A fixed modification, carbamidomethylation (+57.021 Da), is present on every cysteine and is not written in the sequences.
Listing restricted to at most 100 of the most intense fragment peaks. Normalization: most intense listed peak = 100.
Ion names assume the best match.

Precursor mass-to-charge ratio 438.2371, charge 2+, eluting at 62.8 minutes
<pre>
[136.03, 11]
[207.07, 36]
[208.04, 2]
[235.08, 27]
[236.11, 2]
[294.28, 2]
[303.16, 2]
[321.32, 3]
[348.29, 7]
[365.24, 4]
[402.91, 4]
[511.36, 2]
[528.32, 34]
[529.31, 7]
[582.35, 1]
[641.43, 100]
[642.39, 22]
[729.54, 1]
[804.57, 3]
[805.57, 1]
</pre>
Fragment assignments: y2 +FK = 294.28 | y3 +A = 365.24 | y4 +Y = 528.32 | y5 +I = 641.43 | y5²⁺ = 321.32 | y6 +Y = 804.57 | y6²⁺ = 402.91 | b2 +AY = 235.08 | b5 +IYA = 582.35 | a2 = 207.07 | Y immonium = 136.03 | y4 isotope = 529.31 | y5 isotope = 642.39 | y6 isotope = 805.57
Possible peptides:
1) AYIYAFK: confident, 99%
Bonds covered: 5 of 6
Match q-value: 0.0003
Protein match: Ribonucleoside-diphosphate reductase (nrdE, Q601P3)
Residues: 684-690
Organism: Mesomycoplasma hyopneumoniae

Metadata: Species listed for the study: Mesomycoplasma hyopneumoniae 232 and Mycoplasma feriruminatoris. Digestion was done with trypsin. MS/MS on LTQ Orbitrap Velos, fragmentation by CID. Low-resolution MS/MS; allow 0.5 m/z on fragment masses.